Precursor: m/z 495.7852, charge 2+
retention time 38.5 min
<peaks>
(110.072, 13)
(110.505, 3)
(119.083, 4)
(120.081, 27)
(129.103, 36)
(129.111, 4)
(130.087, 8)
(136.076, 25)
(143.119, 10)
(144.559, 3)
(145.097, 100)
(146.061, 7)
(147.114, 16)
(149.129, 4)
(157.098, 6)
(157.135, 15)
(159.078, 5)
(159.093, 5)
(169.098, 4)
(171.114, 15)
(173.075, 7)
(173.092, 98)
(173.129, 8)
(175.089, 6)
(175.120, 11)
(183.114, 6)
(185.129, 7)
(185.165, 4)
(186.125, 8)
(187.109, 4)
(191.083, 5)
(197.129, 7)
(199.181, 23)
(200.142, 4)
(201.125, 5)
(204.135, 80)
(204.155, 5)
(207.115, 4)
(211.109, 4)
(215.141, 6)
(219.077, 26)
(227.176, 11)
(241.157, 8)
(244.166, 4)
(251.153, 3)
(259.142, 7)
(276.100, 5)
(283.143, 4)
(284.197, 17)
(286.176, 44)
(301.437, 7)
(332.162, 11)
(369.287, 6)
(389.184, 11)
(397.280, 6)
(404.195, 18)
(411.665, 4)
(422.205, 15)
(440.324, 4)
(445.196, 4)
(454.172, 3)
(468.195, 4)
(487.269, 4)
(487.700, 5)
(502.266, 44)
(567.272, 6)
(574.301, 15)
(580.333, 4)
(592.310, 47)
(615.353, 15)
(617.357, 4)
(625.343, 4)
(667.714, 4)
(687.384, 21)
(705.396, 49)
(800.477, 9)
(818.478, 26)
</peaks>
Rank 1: TAILGLW(diox)GK [good]
Precursor mass error: +1.3 ppm | Explained intensity: 67% | Bonds covered: 6 of 8 | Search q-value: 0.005 | Order not shown by the fragments: T1-A2, G5-L6
Fragment ions:
| m/z | ion |
|---|---|
| 147.114 | y1 |
| 204.135 | y2 |
| 422.205 | y3 |
| 592.310 | y5 |
| 705.396 | y6 |
| 818.478 | y7 |
| 173.092 | b2 |
| 286.176 | b3 |
| 129.103 | y1-H2O |
| 130.087 | y1-NH3 |
| 186.125 | y2-H2O |
| 187.109 | y2-NH3 |
| 404.195 | y3-H2O |
| 145.097 | a2 |
| 487.269 | p-NH3(2+) |
| 143.119 | LG-CO internal |
| 157.135 | AI-CO internal |
| 171.114 | LG internal |
| 185.129 | AI internal |
| 199.181 | IL-CO internal |
| 227.176 | IL internal |
| 276.100 | W(diox)G internal |
| 284.197 | ILG internal |
| 332.162 | LW(diox) internal |
| 389.184 | GLW(diox) internal |
| 397.280 | ILGL internal |
| 502.266 | LGLW(diox) internal |
| 159.093 | imm(W) |

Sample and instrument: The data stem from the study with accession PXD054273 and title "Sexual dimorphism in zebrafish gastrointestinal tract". The analysed material came from Danio rerio. Sample details: material: gastrointestinal tract. The protease used was trypsin. Run on Q Exactive HF, fragmented with HCD.